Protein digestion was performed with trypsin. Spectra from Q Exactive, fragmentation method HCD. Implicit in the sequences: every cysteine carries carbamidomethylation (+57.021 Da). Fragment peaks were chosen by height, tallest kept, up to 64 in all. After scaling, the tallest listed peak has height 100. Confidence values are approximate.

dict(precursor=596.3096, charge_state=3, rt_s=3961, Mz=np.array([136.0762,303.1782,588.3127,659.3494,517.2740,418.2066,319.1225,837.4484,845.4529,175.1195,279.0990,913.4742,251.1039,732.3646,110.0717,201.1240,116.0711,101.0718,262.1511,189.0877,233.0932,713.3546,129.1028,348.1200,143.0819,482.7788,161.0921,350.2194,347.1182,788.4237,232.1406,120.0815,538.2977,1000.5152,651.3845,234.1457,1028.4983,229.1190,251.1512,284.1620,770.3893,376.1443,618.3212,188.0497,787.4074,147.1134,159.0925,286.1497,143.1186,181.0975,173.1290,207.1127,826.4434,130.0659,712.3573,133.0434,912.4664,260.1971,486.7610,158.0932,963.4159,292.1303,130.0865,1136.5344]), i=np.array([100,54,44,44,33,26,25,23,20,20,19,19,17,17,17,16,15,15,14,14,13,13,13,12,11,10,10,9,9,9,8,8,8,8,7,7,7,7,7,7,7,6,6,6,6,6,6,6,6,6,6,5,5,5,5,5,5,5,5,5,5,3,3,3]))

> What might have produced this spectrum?
STLVHLGEYQAAVDGAR
Estimated confidence: almost certain

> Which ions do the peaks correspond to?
[(101.0718, "imm(Q)"), (110.0717, "imm(H)"), (136.0762, "imm(Y)"), (143.0819, "internal AA"), (158.0932, "y1-NH3"), (161.0921, "a2"), (175.1195, "y1"), (189.0877, "b2"), (251.1512, "internal HL"), (284.1620, "b3-H2O"), (286.1497, "y3-NH3"), (292.1303, "internal YQ"), (303.1782, "y3"), (350.2194, "internal LVH"), (418.2066, "y4"), (517.2740, "y5"), (538.2977, "b5"), (588.3127, "y6"), (651.3845, "b6"), (659.3494, "y7"), (787.4074, "y8"), (837.4484, "b8"), (1000.5152, "b9"), (1136.5344, "y11")]

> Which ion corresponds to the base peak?
m/z 136.0762: imm(Y), the immonium ion of tyrosine.

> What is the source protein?
Clathrin heavy chain 1 (CLTC, Q00610), residues 1229 to 1245.

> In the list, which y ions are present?
y1, y3, y4, y5, y6, y7, y8 and y11.

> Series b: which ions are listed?
b2, b5, b6, b8 and b9.